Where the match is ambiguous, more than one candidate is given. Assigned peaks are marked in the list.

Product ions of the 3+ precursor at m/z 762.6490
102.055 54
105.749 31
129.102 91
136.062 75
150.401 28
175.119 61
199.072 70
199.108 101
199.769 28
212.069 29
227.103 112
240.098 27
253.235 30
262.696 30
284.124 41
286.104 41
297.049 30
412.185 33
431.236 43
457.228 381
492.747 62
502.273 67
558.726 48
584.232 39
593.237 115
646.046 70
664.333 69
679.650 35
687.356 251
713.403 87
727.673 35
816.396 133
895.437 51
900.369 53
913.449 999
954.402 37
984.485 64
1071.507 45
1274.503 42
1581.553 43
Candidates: no reliable match

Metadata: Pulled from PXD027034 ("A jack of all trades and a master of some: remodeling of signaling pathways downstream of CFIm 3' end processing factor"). Sample organism: Homo sapiens. Recorded on Q Exactive HF.